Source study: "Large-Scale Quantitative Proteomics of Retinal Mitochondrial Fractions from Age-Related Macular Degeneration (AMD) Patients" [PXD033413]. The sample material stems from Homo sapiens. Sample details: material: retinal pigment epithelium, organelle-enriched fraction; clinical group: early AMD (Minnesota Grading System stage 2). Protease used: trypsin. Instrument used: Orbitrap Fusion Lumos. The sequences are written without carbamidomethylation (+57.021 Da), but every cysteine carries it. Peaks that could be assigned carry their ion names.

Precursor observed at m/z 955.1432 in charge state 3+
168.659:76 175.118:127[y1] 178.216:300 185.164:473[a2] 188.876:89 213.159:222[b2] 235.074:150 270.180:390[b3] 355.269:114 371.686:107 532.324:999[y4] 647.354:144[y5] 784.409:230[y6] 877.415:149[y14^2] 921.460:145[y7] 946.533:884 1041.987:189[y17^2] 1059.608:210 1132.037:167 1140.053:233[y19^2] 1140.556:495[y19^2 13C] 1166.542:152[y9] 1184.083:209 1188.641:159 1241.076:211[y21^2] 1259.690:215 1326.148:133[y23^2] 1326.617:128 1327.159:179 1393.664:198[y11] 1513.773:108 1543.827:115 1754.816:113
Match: VLGIDSPVSELCSLNINMHHDPFLR
Confidence: confident, 99%
Mods: only the fixed ones
Molecular formula: C125H199N35O38S2
Error: -2.8 ppm
Matched intensity: 57%
Bonds covered: 13 of 24
Species: Homo sapiens
Observed mass: 2862.408 Da
Residues whose order the peaks leave open: V1-L2, D5-S6, P7-V8, S9-L11, C12-L14, N15-I16, N17-M18, P22-L24